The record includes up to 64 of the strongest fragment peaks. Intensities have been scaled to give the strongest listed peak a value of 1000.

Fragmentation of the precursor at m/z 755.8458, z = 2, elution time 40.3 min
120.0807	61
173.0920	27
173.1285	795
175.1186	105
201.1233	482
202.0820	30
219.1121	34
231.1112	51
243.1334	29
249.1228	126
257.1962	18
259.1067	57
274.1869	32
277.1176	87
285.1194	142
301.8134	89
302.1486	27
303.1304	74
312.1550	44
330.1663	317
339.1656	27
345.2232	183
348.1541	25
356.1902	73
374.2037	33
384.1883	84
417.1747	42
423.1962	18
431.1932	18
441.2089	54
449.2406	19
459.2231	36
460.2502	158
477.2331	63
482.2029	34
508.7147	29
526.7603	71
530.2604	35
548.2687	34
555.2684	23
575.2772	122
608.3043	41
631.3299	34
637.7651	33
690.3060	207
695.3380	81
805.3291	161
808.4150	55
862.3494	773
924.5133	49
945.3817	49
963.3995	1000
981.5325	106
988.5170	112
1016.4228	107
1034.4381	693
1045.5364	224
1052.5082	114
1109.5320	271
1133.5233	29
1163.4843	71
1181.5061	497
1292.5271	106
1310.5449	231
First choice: SIEFATGDDDDAVR (fairly high)
Monoisotopic mass: 1509.6583 Da
Precursor mass error: +12.4 ppm
Share of listed intensity explained: 77%
Bonds covered: 12 of 13
From protein: Protein CASP (SMACR_04463, A0A8S9A133)
Residues: 376-389
Species: Sordaria macrospora
Observed mass: 1509.677 Da
Order not fixed by the main ion series: S1-I2
Peak identities:
mz,ion
175.1186,y1 +R
274.1869,y2 +V
345.2232,y3 +A
460.2502,y4 +D
575.2772,y5 +D
690.3060,y6 +D
805.3291,y7 +D
862.3494,y8 +G
963.3995,y9 +T
482.2029,y9 2+
1034.4381,y10 +A
1181.5061,y11 +F
1310.5449,y12 +E
201.1233,b2 +SI
330.1663,b3 +E
477.2331,b4 +F
548.2687,b5 +A
945.3817,y9-H2O
1016.4228,y10-H2O
508.7147,y10-H2O 2+
1163.4843,y11-H2O
1292.5271,y12-H2O
312.1550,b3-H2O
459.2231,b4-H2O
530.2604,b5-H2O
173.1285,a2
449.2406,a4
173.0920,internal AT
219.1121,internal FA
243.1334,internal IE
249.1228,internal EF-CO
259.1067,internal EF-H2O
277.1176,internal EF
348.1541,internal EFA
120.0807,imm(F)

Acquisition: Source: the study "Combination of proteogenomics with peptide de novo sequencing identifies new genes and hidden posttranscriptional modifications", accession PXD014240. Sample: Sordaria macrospora. Experimental condition: strain: R19027 (wild type); genotype: wild type; genome: PRJNA391581; material: mycelium; time: 7 days; medium: BMM liquid medium; method: trypsin digestion, pH 8. Digestion was done with trypsin.